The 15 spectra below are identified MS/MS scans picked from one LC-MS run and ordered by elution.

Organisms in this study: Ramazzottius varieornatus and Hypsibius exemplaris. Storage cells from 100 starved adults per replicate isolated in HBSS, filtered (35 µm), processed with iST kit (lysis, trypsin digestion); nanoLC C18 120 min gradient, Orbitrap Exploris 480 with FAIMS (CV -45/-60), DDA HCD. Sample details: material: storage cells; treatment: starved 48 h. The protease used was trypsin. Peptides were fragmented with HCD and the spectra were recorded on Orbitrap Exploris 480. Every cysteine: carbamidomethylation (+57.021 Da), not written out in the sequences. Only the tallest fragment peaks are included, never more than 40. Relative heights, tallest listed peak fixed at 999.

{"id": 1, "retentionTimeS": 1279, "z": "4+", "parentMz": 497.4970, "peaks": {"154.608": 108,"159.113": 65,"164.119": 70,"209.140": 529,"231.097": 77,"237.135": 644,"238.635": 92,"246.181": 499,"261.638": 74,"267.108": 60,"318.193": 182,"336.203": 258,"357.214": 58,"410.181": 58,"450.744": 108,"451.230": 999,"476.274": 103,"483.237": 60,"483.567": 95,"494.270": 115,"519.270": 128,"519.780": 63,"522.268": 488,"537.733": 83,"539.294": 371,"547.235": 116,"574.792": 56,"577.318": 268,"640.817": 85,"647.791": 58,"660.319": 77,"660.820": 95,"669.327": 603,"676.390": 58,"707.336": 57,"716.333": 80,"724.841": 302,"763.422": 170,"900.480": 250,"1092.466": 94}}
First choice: HVVDAQGNEHHSVTTEVK [99%]
Peak assignments:
* 246.181 = y2
* 476.274 = y4
* 577.318 = y5
* 676.390 = y6
* 763.422 = y7
* 900.480 = y8
* 450.744 = y8^2
* 519.270 = y9^2
* 640.817 = y11^2
* 669.327 = y12^2
* 237.135 = b2
* 336.203 = b3
* 451.230 = b4
* 522.268 = b5
* 261.638 = b5^2
* 357.214 = y3-H2O
* 574.792 = y10-H2O^2
* 660.319 = y12-H2O^2
* 660.820 = y12-NH3^2
* 724.841 = y13-NH3^2
* 318.193 = b3-H2O
* 209.140 = a2
* 494.270 = a5
* 231.097 = int TE
* 267.108 = int EH

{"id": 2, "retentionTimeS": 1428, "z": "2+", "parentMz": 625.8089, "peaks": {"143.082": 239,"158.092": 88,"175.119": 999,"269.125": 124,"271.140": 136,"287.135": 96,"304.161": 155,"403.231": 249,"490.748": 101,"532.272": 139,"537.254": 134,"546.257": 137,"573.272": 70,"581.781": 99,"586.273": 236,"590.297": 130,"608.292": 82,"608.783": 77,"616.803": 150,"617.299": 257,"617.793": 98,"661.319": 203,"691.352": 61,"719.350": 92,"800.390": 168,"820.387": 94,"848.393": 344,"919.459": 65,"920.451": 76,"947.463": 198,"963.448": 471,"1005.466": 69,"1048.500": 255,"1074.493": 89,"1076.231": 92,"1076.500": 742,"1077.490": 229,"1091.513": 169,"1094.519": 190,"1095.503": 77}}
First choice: AAQYREEVER [99%]
Peak assignments:
* 175.119 = y1
* 304.161 = y2
* 403.231 = y3
* 532.272 = y4
* 661.319 = y5
* 490.748 = y7^2
* 143.082 = b2
* 271.140 = b3
* 590.297 = b5
* 719.350 = b6
* 848.393 = b7
* 947.463 = b8
* 1076.500 = b9
* 158.092 = y1-NH3
* 287.135 = y2-NH3
* 800.390 = y6-NH3
* 963.448 = y7-NH3
* 1091.513 = y8-NH3
* 546.257 = y8-NH3^2
* 581.781 = y9-NH3^2
* 573.272 = b5-NH3
* 691.352 = a6
* 919.459 = a8
* 1048.500 = a9
* 616.803 = precursor-H2O^2
* 617.299 = precursor-NH3^2

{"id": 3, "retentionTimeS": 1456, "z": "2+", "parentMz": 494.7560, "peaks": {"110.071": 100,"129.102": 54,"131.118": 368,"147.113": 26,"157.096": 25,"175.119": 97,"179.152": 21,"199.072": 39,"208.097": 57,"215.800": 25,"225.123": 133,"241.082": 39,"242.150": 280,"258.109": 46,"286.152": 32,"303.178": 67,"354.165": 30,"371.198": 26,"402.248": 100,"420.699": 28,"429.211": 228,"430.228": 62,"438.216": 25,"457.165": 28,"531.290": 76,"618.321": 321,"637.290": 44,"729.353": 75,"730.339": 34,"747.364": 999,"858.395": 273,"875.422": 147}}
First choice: LQESEVQR [99%]
Peak assignments:
* 175.119 = y1
* 303.178 = y2
* 402.248 = y3
* 531.290 = y4
* 618.321 = y5
* 747.364 = y6
* 875.422 = y7
* 438.216 = y7^2
* 242.150 = b2
* 286.152 = y2-NH3
* 729.353 = y6-H2O
* 730.339 = y6-NH3
* 858.395 = y7-NH3
* 429.211 = y7-H2O^2
* 225.123 = b2-NH3
* 354.165 = b3-NH3
* 258.109 = int QE

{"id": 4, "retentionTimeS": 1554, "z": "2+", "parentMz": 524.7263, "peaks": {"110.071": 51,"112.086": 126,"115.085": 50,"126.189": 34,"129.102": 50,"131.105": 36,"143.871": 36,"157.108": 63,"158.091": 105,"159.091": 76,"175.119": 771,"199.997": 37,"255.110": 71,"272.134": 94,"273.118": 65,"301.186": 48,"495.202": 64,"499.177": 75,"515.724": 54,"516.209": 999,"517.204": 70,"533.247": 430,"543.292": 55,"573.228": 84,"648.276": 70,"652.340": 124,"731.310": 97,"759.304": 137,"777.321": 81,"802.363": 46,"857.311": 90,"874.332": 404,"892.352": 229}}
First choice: RDEDGWDR [99%]
Peak assignments:
* 175.119 = y1
* 533.247 = y4
* 648.276 = y5
* 777.321 = y6
* 892.352 = y7
* 272.134 = b2
* 516.209 = b4
* 573.228 = b5
* 759.304 = b6
* 874.332 = b7
* 157.108 = y1-H2O
* 158.091 = y1-NH3
* 273.118 = y2-NH3
* 255.110 = b2-NH3
* 499.177 = b4-NH3
* 857.311 = b7-NH3
* 731.310 = a6
* 515.724 = precursor-H2O^2
* 112.086 = imm R-NH3
* 159.091 = imm W

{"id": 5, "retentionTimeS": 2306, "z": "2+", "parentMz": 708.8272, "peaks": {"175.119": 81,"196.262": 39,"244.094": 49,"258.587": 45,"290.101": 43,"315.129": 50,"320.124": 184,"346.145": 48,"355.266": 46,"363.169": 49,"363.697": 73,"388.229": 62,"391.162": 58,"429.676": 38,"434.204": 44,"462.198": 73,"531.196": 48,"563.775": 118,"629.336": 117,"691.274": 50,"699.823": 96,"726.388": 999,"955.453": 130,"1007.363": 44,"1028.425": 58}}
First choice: FGDAANDPPGAQTR [90%]
Peak assignments:
* 175.119 = y1
* 629.336 = y6
* 726.388 = y7
* 363.697 = y7^2
* 955.453 = y9
* 320.124 = b3
* 391.162 = b4
* 462.198 = b5
* 691.274 = b7
* 363.169 = a4
* 434.204 = a5
* 699.823 = precursor-H2O^2
* 244.094 = int GDA
* 315.129 = int GDAA

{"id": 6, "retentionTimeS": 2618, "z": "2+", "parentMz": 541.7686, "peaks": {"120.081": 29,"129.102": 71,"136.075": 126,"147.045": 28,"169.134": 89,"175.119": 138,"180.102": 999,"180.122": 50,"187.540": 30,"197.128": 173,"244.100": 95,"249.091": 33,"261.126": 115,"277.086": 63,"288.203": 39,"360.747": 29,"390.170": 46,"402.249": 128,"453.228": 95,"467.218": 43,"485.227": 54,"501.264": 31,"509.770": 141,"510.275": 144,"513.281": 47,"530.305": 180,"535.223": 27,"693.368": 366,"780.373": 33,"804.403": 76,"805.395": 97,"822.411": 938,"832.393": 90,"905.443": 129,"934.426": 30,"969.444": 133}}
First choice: LM(+15.99)EYQNLR [99%]
Peak assignments:
* 175.119 = y1
* 288.203 = y2
* 402.249 = y3
* 530.305 = y4
* 693.368 = y5
* 822.411 = y6
* 969.444 = y7
* 485.227 = y7^2
* 261.126 = b2
* 390.170 = b3
* 513.281 = y4-NH3
* 804.403 = y6-H2O
* 905.443 = y7-CH4SO
* 453.228 = y7-CH4SO^2
* 197.128 = b2-CH4SO
* 535.223 = b4-H2O
* 509.770 = precursor-CH4SO^2
* 249.091 = int M(+15.99)E-CO
* 277.086 = int M(+15.99)E
* 136.075 = imm Y
* 510.275 = precursor-CH4SO^2+i

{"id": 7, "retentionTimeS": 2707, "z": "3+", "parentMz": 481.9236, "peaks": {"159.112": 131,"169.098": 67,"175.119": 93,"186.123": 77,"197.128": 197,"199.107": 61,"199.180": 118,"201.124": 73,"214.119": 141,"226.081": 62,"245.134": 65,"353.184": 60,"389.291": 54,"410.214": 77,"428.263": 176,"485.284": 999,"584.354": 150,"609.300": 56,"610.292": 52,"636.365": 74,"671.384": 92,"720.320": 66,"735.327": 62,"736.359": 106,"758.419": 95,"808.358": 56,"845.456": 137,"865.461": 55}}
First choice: VNAGASVSSSVGGPVR [99%]
Peak assignments:
* 175.119 = y1
* 186.123 = y3^2
* 428.263 = y4
* 485.284 = y5
* 584.354 = y6
* 671.384 = y7
* 758.419 = y8
* 845.456 = y9
* 214.119 = b2
* 197.128 = int PV

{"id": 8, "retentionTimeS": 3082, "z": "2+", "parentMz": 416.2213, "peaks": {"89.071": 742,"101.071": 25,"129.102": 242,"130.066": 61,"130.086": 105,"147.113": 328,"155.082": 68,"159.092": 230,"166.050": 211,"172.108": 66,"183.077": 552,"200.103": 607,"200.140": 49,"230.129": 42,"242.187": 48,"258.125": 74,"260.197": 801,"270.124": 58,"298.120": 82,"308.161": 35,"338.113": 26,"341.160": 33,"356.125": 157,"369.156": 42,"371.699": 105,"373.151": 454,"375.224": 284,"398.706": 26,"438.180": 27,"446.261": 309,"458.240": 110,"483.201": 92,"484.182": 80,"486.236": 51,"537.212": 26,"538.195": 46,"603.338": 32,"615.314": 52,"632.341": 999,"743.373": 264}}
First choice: AQWADLK [99%]
Peak assignments:
* 147.113 = y1
* 260.197 = y2
* 375.224 = y3
* 446.261 = y4
* 632.341 = y5
* 200.103 = b2
* 129.102 = y1-H2O
* 130.086 = y1-NH3
* 242.187 = y2-H2O
* 615.314 = y5-NH3
* 308.161 = y5-NH3^2
* 743.373 = y6-NH3
* 371.699 = y6-H2O^2
* 183.077 = b2-NH3
* 369.156 = b3-NH3
* 172.108 = a2
* 230.129 = int WA-CO
* 258.125 = int WA
* 373.151 = int WAD
* 486.236 = int WADL
* 101.071 = imm Q
* 159.092 = imm W

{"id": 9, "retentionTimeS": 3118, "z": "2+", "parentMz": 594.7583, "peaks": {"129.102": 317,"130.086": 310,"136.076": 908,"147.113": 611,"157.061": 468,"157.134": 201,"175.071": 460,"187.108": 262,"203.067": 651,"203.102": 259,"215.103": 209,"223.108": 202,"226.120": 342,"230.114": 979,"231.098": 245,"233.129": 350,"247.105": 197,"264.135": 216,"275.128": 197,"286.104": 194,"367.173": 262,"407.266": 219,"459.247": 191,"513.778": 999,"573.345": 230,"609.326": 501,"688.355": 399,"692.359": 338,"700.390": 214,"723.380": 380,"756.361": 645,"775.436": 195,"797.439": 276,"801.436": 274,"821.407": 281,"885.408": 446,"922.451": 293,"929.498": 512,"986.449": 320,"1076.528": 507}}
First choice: SDTEM(+15.99)SDFLK [99%]
Peak assignments:
* 147.113 = y1
* 407.266 = y3
* 609.326 = y5
* 756.361 = y6
* 885.408 = y7
* 986.449 = y8
* 203.067 = b2
* 129.102 = y1-H2O
* 130.086 = y1-NH3
* 692.359 = y6-CH4SO
* 821.407 = y7-CH4SO
* 922.451 = y8-CH4SO
* 286.104 = b3-H2O
* 175.071 = a2

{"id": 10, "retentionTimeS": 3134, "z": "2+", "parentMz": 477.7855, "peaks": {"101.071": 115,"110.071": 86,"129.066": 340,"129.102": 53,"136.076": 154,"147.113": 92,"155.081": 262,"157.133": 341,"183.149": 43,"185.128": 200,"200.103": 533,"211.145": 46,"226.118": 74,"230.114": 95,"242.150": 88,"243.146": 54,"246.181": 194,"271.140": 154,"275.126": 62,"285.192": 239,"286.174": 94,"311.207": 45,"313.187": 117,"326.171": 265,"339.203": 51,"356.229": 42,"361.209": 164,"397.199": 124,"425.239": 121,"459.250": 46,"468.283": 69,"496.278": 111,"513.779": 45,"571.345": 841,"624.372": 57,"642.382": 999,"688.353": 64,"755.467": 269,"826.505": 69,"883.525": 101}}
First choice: AGAIAPIDVK [99%]
Peak assignments:
* 147.113 = y1
* 246.181 = y2
* 361.209 = y3
* 571.345 = y5
* 286.174 = y5^2
* 642.382 = y6
* 755.467 = y7
* 826.505 = y8
* 883.525 = y9
* 129.066 = b2
* 200.103 = b3
* 313.187 = b4
* 129.102 = y1-H2O
* 624.372 = y6-H2O
* 101.071 = a2
* 285.192 = a4
* 157.133 = int AI-CO
* 183.149 = int PI-CO
* 185.128 = int AI
* 211.145 = int PI
* 242.150 = int GAI
* 326.171 = int PID
* 425.239 = int PIDV

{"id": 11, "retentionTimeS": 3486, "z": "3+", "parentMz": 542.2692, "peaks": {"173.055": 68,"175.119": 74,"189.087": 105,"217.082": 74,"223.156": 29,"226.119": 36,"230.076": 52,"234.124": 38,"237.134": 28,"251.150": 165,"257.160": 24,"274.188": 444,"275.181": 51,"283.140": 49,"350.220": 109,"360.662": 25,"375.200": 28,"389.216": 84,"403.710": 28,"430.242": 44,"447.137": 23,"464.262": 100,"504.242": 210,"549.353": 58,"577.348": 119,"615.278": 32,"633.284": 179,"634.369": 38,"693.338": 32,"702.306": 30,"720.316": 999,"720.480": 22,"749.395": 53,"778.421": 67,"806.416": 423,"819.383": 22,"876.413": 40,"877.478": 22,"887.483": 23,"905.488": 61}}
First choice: LHVGGIGDGVSEDDVR [99%]
Peak assignments:
* 175.119 = y1
* 274.188 = y2
* 389.216 = y3
* 504.242 = y4
* 633.284 = y5
* 720.316 = y6
* 360.662 = y6^2
* 819.383 = y7
* 876.413 = y8
* 251.150 = b2
* 350.220 = b3
* 464.262 = b5
* 577.348 = b6
* 634.369 = b7
* 749.395 = b8
* 375.200 = b8^2
* 806.416 = b9
* 403.710 = b9^2
* 905.488 = b10
* 257.160 = y2-NH3
* 615.278 = y5-H2O
* 702.306 = y6-H2O
* 887.483 = b10-H2O
* 223.156 = a2
* 549.353 = a6
* 778.421 = a9
* 173.055 = int GD
* 189.087 = int SE-CO
* 217.082 = int SE
* 230.076 = int GDG
* 237.134 = int HV
* 447.137 = int SEDD

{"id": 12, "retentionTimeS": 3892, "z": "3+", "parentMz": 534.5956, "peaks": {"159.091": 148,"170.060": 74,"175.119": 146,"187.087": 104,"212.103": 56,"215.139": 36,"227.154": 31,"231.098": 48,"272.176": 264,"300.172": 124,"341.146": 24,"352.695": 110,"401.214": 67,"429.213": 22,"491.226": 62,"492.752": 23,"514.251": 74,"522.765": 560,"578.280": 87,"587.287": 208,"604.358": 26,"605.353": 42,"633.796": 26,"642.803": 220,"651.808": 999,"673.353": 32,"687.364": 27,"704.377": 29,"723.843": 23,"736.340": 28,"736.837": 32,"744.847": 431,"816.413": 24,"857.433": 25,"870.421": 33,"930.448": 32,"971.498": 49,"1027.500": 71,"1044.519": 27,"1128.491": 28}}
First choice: LWEEPNEFRPER [99%]
Peak assignments:
* 175.119 = y1
* 401.214 = y3
* 704.377 = y5
* 352.695 = y5^2
* 1044.519 = y8
* 522.765 = y8^2
* 587.287 = y9^2
* 651.808 = y10^2
* 744.847 = y11^2
* 300.172 = b2
* 429.213 = b3
* 687.364 = y5-NH3
* 930.448 = y7-NH3
* 1027.500 = y8-NH3
* 514.251 = y8-NH3^2
* 578.280 = y9-H2O^2
* 642.803 = y10-H2O^2
* 736.340 = y11-NH3^2
* 272.176 = a2
* 212.103 = int PN
* 341.146 = int EPN
* 159.091 = imm W
* 736.837 = y11-NH3^2+i

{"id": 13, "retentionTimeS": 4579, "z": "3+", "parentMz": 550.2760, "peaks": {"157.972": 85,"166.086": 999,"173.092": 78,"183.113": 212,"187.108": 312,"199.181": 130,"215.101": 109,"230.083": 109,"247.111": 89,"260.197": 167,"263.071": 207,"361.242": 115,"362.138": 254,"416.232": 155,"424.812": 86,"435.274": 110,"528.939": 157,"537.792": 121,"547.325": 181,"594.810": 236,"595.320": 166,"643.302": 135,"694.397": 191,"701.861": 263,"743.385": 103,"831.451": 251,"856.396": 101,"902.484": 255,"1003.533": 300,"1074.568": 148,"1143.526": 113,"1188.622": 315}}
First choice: VM(+15.99)DVNATAHFWTLK [99%]
Peak assignments:
* 260.197 = y2
* 361.242 = y3
* 547.325 = y4
* 694.397 = y5
* 831.451 = y6
* 416.232 = y6^2
* 902.484 = y7
* 1003.533 = y8
* 1074.568 = y9
* 537.792 = y9^2
* 1188.622 = y10
* 594.810 = y10^2
* 701.861 = y12^2
* 247.111 = b2
* 362.138 = b3
* 183.113 = b2-CH4SO
* 173.092 = int AT
* 187.108 = int DV-CO
* 215.101 = int DV
* 263.071 = int M(+15.99)D

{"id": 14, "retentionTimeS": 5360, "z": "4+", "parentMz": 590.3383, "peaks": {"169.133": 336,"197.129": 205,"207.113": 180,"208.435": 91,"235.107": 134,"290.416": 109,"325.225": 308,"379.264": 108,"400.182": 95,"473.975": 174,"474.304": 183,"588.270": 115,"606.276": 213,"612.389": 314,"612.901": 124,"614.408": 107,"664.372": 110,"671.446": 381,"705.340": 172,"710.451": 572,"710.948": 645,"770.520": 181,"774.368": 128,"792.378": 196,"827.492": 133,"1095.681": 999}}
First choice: SKDSTSVSFPVKPEVVGQLLIK [90%]
Peak assignments:
* 671.446 = y6
* 770.520 = y7
* 1095.681 = y10
* 612.389 = y11^2
* 710.451 = y13^2
* 473.975 = y13^3
* 827.492 = y15^2
* 606.276 = b6
* 705.340 = b7
* 792.378 = b8
* 400.182 = b4-H2O
* 588.270 = b6-H2O
* 774.368 = b8-H2O
* 169.133 = int PV-CO
* 197.129 = int PV
* 207.113 = int SF-CO
* 235.107 = int SF
* 325.225 = int PVK
* 710.948 = y13^2+i

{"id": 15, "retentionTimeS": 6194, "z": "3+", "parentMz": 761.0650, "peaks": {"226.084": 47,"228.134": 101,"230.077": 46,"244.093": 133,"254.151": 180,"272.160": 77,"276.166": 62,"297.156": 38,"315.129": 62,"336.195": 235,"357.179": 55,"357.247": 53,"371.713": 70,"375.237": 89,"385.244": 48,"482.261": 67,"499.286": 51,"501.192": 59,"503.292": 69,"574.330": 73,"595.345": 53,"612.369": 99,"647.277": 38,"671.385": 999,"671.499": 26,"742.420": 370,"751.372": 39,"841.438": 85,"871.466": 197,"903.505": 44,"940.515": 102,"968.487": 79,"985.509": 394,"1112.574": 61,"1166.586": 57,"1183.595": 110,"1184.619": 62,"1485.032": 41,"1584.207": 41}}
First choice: ASLLNIDNVGDALNEAPAQVTR [99%]
Peak assignments:
* 276.166 = y2
* 375.237 = y3
* 503.292 = y4
* 574.330 = y5
* 671.385 = y6
* 336.195 = y6^2
* 742.420 = y7
* 371.713 = y7^2
* 871.466 = y8
* 985.509 = y9
* 272.160 = b3
* 385.244 = b4
* 499.286 = b5
* 612.369 = b6
* 841.438 = b8
* 940.515 = b9
* 1183.595 = b12
* 968.487 = y9-NH3
* 254.151 = b3-H2O
* 482.261 = b5-NH3
* 595.345 = b6-NH3
* 357.247 = a4
* 226.084 = int NE-H2O
* 228.134 = int LN
* 230.077 = int DN
* 244.093 = int NE
* 297.156 = int PAQ
* 315.129 = int NEA
* 357.179 = int LNE